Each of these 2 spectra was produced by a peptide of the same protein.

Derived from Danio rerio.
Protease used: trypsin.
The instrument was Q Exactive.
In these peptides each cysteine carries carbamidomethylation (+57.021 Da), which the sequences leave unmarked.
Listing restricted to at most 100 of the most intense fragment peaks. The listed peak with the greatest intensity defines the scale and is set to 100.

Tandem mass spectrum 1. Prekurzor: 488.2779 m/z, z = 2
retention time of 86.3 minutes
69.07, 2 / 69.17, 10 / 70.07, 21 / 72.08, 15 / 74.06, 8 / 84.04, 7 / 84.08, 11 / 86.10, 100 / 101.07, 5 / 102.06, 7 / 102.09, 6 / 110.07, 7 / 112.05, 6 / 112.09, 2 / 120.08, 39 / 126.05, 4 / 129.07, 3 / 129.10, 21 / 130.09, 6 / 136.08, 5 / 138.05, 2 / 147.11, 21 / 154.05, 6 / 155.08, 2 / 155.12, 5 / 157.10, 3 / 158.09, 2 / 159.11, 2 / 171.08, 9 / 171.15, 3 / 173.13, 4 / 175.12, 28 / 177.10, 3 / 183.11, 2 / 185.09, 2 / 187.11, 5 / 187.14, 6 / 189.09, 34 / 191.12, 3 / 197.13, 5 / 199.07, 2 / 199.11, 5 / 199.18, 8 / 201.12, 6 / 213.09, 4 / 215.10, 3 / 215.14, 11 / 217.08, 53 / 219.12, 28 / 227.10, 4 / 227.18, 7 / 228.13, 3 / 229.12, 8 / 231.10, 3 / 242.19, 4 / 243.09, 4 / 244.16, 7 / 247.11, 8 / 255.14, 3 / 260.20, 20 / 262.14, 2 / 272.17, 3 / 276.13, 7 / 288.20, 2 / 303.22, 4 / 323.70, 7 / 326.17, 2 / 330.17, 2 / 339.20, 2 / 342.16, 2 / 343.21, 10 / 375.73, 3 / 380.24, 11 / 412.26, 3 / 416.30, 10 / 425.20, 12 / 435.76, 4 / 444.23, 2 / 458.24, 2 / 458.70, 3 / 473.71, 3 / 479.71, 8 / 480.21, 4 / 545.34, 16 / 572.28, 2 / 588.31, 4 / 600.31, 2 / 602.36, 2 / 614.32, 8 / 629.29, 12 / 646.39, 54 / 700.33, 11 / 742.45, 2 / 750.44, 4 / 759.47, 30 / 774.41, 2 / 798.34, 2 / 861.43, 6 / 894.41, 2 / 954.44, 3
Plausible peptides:
1) SEITELKR [99%]
Assigned peaks: {"74.06": "T immonium", "84.04": "E-H2O immonium", "84.08": "K-NH3 immonium", "86.10": "L/I immonium", "102.06": "E immonium", "112.09": "R-NH3 immonium", "158.09": "y1-NH3+", "175.12": "y1+", "187.14": "int. IT-CO", "189.09": "a2+", "197.13": "int. IT-H2O", "199.07": "b2-H2O+", "213.09": "int. TE-H2O", "215.14": "int. IT", "217.08": "b2+", "231.10": "int. TE", "242.19": "int. LK", "303.22": "y2+", "323.70": "y5++", "330.17": "b3+", "380.24": "y6++", "416.30": "y3+", "435.76": "y7-H2O++", "545.34": "y4+", "646.39": "y5+", "742.45": "y6-NH3+", "759.47": "y6+"}

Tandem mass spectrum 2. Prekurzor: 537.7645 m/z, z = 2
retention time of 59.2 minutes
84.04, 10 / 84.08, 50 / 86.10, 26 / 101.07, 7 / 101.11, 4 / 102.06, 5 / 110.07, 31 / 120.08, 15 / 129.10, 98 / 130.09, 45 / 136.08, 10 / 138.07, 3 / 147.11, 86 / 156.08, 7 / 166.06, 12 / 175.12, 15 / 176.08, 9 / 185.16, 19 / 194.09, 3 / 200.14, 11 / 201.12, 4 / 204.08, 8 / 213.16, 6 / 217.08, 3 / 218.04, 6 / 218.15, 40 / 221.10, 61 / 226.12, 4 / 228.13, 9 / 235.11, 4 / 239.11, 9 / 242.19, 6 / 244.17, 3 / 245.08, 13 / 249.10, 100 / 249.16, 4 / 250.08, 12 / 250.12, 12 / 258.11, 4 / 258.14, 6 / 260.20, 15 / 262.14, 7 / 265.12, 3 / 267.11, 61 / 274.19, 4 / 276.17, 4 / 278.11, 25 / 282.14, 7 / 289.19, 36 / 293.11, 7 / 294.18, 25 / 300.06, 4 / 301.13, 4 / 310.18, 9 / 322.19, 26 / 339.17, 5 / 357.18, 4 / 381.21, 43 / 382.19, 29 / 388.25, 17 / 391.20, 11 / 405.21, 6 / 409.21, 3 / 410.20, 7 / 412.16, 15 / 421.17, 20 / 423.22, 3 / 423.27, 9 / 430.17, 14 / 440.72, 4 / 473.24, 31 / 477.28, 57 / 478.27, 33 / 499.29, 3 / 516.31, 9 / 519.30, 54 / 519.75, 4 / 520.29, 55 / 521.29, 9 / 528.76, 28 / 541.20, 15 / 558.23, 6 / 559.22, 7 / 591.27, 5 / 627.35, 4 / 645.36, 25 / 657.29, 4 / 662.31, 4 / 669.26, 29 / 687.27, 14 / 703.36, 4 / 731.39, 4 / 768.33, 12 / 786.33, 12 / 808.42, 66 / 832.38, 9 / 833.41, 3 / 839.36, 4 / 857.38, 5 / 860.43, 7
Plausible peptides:
1) EHYEQVAAK [99%]
Assigned peaks: {"84.04": "E-H2O immonium", "84.08": "K-NH3 immonium", "101.07": "Q immonium", "101.11": "K immonium", "102.06": "a1+", "110.07": "H immonium", "129.10": "y1-H2O+", "130.09": "y1-NH3+", "136.08": "Y immonium", "147.11": "y1+", "200.14": "y2-H2O+", "201.12": "y2-NH3+", "218.15": "y2+", "228.13": "int. QV", "239.11": "a2+", "249.10": "b2-H2O+", "258.11": "int. EQ", "265.12": "int. YE-CO", "267.11": "b2+", "289.19": "y3+", "293.11": "int. YE", "301.13": "int. HY", "388.25": "y4+", "412.16": "b3-H2O+", "421.17": "int. YEQ", "430.17": "b3+", "473.24": "y8++", "516.31": "y5+", "528.76": "precursor-H2O++", "541.20": "b4-H2O+", "558.23": "int. HYEQ", "559.22": "b4+", "627.35": "y6-H2O+", "645.36": "y6+", "669.26": "b5-H2O+", "687.27": "b5+", "768.33": "b6-H2O+", "786.33": "b6+", "808.42": "y7+", "857.38": "b7+"}

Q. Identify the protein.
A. Keratin 91 (krt91, Q6DHB6).

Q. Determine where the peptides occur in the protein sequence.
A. EHYEQVAAK (277-285), SEITELKR (317-324).

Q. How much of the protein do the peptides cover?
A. The protein has 466 residues and they cover 17 of them (4%).